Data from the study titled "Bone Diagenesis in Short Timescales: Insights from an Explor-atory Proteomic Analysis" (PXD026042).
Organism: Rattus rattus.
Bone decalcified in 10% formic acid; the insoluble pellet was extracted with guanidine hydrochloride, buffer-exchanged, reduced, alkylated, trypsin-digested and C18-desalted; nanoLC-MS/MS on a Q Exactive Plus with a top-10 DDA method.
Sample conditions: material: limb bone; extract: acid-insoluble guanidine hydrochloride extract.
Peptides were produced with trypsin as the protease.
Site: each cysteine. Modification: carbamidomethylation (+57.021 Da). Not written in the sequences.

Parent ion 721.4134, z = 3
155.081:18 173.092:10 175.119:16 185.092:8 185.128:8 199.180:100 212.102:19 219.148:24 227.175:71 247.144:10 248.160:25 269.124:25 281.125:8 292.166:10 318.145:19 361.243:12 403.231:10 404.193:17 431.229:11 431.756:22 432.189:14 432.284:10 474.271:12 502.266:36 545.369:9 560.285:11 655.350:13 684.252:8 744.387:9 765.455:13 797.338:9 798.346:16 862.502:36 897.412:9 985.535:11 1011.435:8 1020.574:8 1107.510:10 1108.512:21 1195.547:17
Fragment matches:
* 248.160 = y2+ +TK
* 361.243 = y3+ +I
* 432.284 = y4+ +A
* 545.369 = y5+ +L
* 765.455 = y7+ +GY
* 862.502 = y8+ +P
* 431.756 = y8++
* 1020.574 = y10+ +SA
* 227.175 = b2+ +LL
* 199.180 = a2+
* 155.081 = int. PG
* 173.092 = int. TA
* 185.128 = int. LA
* 269.124 = int. PGN
* 292.166 = int. YK
* 318.145 = int. PGY
* 431.229 = int. PGYL
* 432.189 = int. PGNY
* 502.266 = int. PGYLA
* 560.285 = int. PGNYK
Assignment: LLAPGNYKLTASAPGYLAITK
Probability correct: 90%
Mods: none
Elemental formula: C101H164N24O28
Precursor error: +1.7 ppm
Share of listed intensity explained: 65%
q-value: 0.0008
From protein: Carboxypeptidase E (Cpe, A0ABZ3NNB1)
Position in protein: 413-433
Observed mass: 2161.218 Da
Stretches of unproven order: A3-A11, S12-A13, G15-Y16, T20-K21